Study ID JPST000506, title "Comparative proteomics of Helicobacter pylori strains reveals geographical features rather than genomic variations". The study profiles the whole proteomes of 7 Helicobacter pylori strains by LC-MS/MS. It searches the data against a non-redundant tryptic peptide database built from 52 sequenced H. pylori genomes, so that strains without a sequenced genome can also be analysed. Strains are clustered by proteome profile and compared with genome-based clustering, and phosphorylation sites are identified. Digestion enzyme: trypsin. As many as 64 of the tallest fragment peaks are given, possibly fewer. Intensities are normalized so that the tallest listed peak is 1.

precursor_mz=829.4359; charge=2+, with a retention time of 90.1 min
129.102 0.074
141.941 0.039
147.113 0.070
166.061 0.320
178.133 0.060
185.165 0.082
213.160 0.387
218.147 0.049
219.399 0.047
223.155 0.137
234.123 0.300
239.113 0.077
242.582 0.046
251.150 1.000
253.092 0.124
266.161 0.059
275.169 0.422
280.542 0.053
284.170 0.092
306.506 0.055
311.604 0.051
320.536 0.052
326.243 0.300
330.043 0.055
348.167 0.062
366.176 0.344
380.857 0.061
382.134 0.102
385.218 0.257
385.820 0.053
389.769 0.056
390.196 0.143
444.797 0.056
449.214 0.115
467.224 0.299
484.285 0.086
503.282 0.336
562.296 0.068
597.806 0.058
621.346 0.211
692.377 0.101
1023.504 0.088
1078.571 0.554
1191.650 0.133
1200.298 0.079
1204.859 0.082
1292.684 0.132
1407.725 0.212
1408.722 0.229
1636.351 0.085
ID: LHDTIGESLAHVTHK
Conf.: 99%
Molecular formula: C72H116N22O23; Share of listed intensity explained: 56%; Backbone bonds with an ion: 10 of 14; Taxon: Helicobacter pylori; Order not shown by the fragments: L1-H2, G6-L9
Ions assigned: [(251.150, "b2"), (1078.571, "y10"), (366.176, "b3"), (467.224, "b4"), (385.218, "y3"), (1408.722, "y13 M+1"), (1407.725, "y13"), (621.346, "y5"), (223.155, "a2"), (1191.650, "y11"), (1292.684, "y12"), (253.092, "internal HD"), (449.214, "b4-18"), (692.377, "y6"), (284.170, "y2"), (484.285, "y4"), (239.113, "internal TH"), (129.102, "y1-18"), (147.113, "y1"), (562.296, "b5-18"), (348.167, "b3-18"), (266.161, "y2-18")]